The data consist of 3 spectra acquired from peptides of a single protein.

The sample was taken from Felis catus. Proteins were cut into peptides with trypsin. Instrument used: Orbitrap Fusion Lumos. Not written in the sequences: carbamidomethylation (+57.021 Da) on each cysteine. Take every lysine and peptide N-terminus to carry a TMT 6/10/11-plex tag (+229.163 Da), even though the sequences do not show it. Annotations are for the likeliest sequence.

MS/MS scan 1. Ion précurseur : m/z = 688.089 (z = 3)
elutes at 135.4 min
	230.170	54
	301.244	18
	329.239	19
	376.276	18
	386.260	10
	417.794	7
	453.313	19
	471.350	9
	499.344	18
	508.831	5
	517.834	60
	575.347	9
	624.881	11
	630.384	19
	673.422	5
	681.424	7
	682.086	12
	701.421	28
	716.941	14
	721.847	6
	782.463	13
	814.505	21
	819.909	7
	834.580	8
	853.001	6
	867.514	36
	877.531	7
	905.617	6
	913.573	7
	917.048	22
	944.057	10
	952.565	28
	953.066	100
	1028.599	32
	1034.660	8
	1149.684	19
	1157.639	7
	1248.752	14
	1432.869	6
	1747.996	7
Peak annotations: {"tag ion": 230.170, "a1": 301.244, "b1": 329.239, "y1": 376.276, "b2": 386.260, "y3^2": 417.794, "y4^2": 453.313, "a3": 471.350, "b3": 499.344, "y5-18^2": 508.831, "y5^2": 517.834, "y6^2": 575.347, "y7^2": 624.881, "b4": 630.384, "a5": 673.422, "y8^2": 681.424, "precursor-18^3": 682.086, "b5": 701.421, "y9^2": 716.941, "y10^2": 782.463, "b6": 814.505, "y3": 834.580, "y12^2": 867.514, "y4": 905.617, "b7": 913.573, "b8": 1028.599, "y5": 1034.660, "y6": 1149.684, "b9": 1157.639, "y7": 1248.752, "y9": 1432.869}
Potential peptides:
1) VGLMAIVDEATKK: 99%

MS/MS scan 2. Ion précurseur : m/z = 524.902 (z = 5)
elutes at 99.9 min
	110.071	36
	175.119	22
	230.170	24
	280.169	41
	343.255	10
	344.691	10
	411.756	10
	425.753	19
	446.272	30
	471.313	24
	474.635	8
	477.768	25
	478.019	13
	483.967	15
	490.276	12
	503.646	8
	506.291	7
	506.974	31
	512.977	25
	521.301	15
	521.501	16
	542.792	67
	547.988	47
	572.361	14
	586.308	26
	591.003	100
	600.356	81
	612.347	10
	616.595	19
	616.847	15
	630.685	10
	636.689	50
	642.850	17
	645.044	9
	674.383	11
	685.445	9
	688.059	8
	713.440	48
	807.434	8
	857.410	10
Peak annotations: {"immonium H": 110.071, "y1": 175.119, "tag ion": 230.170, "y4^2": 280.169, "b1": 343.255, "y5^2": 344.691, "b5^2": 425.753, "b7^3": 446.272, "b2": 471.313, "b8^3": 483.967, "b6^2": 490.276, "b9^3": 512.977, "precursor-18^5": 521.301, "precursor-17^5": 521.501, "y9^2": 542.792, "y12^3": 547.988, "a3": 572.361, "y10^2": 586.308, "y13^3": 591.003, "b3": 600.356, "y14^3": 636.689, "y11^2": 642.850, "b13^3": 645.044, "y15^3": 674.383, "a4": 685.445, "b14^3": 688.059, "b4": 713.440, "y7-17": 857.410}
Potential peptides:
1) LQELHEKLSPLGEELRDR: 99%

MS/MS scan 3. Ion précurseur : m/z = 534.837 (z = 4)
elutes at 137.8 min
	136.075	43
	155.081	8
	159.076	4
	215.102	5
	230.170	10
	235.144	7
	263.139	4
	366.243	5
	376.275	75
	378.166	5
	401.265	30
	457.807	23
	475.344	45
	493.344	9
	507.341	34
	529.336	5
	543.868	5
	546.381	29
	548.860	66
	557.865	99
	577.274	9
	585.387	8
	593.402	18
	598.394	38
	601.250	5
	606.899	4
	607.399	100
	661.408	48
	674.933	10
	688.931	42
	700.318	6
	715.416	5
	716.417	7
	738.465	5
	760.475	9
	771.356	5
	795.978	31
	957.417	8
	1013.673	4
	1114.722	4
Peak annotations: {"immonium Y": 136.075, "int(VD)": 215.102, "tag ion": 230.170, "int(VY-28)": 235.144, "int(VY)": 263.139, "y1": 376.275, "int(YVD)": 378.166, "b3^2": 401.265, "b4^2": 457.807, "y2": 475.344, "b5^2": 507.341, "y3": 546.381, "b6-18^2": 548.860, "b6^2": 557.865, "b7-18^2": 598.394, "b7^2": 607.399, "y4": 661.408, "b8^2": 688.931, "b9^2": 738.465, "y5": 760.475, "b10^2": 795.978, "b5": 1013.673, "b6": 1114.722}
Potential peptides:
1) VKDLVTVYVDAVK: 99%

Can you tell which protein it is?
Apolipoprotein A-I (APOA1, A0ABI7YH13).

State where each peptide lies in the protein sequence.
VKDLVTVYVDAVK (84-96), LQELHEKLSPLGEELRDR (207-224), VGLMAIVDEATKK (300-312).

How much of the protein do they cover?
The covered part amounts to 44 of 316 residues (14%).